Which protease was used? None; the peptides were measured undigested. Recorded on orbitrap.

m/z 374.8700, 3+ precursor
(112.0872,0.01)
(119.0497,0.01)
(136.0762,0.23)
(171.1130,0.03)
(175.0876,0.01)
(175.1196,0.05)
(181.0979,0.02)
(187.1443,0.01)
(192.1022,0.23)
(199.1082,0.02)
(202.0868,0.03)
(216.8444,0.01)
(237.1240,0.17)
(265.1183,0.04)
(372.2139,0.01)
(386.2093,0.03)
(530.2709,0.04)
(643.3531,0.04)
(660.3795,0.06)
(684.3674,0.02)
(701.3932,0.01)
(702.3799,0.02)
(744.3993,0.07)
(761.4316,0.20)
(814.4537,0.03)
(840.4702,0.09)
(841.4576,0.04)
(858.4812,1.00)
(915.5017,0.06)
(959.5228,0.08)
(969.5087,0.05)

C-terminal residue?
R, arginine.

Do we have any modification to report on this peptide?
No modification to report.

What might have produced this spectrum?
YTPTISRER
How sure: 99%

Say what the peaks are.
ion	m/z
immonium R-17	112.09
immonium Y	136.08
int(TP-28)	171.11
y1	175.12
int(TP-18)	181.10
int(TP)	199.11
a2	237.12
b2	265.12
y6-18^2	372.21
y4-17	530.27
y5-17	643.35
y5	660.38
int(PTISRE)	684.37
y6-17	744.40
y6	761.43
y7-18	840.47
y7-17	841.46
y7	858.48
y8	959.52

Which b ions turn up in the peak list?
b2.

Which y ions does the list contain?
y1, y5, y6, y7 and y8.

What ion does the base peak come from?
The signal at m/z 858.4812 corresponds to y7, namely the last 7 residues (PTISRER), charge 1+.

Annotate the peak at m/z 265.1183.
At m/z 265.1183: b2, corresponding to the first 2 residues (YT), charge 1+.